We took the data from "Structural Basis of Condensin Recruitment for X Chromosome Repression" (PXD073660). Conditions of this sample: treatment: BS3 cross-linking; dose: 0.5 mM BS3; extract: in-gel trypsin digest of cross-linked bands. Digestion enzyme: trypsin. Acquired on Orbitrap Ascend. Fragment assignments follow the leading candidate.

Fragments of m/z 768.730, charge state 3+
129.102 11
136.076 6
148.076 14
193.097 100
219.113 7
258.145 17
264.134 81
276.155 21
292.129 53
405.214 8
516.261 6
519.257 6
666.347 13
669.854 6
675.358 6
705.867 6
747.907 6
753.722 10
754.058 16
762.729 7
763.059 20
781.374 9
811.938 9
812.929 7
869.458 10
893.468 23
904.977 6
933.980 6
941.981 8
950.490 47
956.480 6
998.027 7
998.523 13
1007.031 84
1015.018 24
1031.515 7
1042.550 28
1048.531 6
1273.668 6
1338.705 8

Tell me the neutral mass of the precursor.
Mass (neutral) 2303.168 Da, computed as (m/z − 1.00728) × 3.

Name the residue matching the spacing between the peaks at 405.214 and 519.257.
The gap comes to 114.043. The residue that fits is asparagine (N), residue mass 114.043.

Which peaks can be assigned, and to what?
193.097,a1
1007.031,y16++
264.134,a2
292.129,b2
950.490,y15++
1042.550,y17++
1015.018,b16++
893.468,y14++
276.155,y2
763.059,p-NH3+++
258.145,y2-H2O
998.523,y16-NH3++
666.347,y5
129.102,y1-H2O
811.938,y13++
781.374,y6
1338.705,y11
405.214,b3
941.981,y15-NH3++
998.027,y16-H2O++
1031.515,y8
762.729,p-H2O+++
519.257,b4
747.907,y12++
136.076,imm. Y
669.854,y11++
705.867,b11++
516.261,y8++
1273.668,b10

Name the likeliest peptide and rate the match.
[Carbamidomethyl]-YALNYQRPPLHIDKFDEK
ID confidence: 0.85
Other contenders: anything else (prob. 0.15)